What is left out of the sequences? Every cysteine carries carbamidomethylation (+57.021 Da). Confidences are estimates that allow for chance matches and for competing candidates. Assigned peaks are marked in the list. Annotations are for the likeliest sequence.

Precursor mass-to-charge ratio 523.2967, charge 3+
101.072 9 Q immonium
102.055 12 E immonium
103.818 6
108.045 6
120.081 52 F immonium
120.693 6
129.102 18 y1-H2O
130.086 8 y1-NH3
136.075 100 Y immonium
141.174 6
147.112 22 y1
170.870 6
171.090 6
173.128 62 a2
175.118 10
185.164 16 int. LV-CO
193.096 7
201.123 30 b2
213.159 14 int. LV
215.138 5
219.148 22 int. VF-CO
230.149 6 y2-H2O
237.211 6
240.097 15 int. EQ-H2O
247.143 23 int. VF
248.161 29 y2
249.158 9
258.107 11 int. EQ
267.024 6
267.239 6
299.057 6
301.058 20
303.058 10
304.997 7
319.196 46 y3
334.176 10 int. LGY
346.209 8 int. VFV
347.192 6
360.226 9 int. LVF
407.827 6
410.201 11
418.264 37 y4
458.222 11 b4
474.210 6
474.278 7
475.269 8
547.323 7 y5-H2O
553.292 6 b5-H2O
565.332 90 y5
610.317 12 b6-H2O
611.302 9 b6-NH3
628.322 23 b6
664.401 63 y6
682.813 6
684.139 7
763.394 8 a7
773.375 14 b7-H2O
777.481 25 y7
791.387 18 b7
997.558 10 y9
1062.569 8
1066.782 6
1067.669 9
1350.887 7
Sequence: TVEQLGYLVFVATK
How sure: 0.99
Not ruled out: -
Modified residues: none
Precursor mass error: +1.6 ppm
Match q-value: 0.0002
Protein's organism: Marchantia polymorpha

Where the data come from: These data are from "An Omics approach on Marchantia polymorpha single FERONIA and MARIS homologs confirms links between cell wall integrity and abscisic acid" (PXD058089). Source organism: Marchantia polymorpha. Experimental condition: run type: fraction series; material: thallus with rhizoids; pooled conditions: Tak-1, Tak-2, Mpfer-1, Mpmri-1; extract: strong cation exchange fractionation; fraction: SCX fraction 8. The digesting enzyme was trypsin. Which instrument and fragmentation? Q Exactive Plus and HCD.